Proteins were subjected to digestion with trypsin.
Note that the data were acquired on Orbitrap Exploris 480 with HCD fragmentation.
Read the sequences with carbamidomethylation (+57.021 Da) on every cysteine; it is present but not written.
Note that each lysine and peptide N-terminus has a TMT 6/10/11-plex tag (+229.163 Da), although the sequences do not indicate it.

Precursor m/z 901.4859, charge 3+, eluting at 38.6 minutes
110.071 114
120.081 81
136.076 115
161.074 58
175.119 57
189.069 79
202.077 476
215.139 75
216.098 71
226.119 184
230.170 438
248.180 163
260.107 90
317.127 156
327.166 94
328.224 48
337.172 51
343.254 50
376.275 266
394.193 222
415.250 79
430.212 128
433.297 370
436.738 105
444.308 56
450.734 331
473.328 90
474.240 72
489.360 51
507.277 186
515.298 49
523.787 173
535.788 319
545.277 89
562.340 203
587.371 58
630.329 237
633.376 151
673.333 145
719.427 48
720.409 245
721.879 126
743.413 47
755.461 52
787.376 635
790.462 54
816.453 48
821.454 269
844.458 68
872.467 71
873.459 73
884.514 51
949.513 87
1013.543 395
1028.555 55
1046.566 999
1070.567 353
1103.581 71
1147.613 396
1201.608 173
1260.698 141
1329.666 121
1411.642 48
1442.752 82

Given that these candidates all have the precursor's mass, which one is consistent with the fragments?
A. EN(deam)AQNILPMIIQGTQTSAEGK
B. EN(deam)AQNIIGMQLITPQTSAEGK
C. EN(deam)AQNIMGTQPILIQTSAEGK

B, namely EN(deam)AQNIIGMQLITPQTSAEGK.

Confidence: 0.98
Assignments: 161.074 = int GM-CO, 189.069 = int GM, 215.139 = int IT, 226.119 = int PQ, 230.170 = whole tag, 260.107 = int MQ, 317.127 = int GMQ, 327.166 = int TPQ, 328.224 = int LIT, 376.275 = y1, 430.212 = int IGMQ, 433.297 = y2, 474.240 = b2, 523.787 = y8 2+, 545.277 = b3, 562.340 = y3, 633.376 = y4, 673.333 = b4, 720.409 = y5, 787.376 = b5, 821.454 = y6, 949.513 = y7, 1013.543 = b7, 1028.555 = y8-H2O, 1046.566 = y8, 1070.567 = b8, 1147.613 = y9, 1201.608 = b9, 1260.698 = y10, 1329.666 = b10, 1442.752 = b11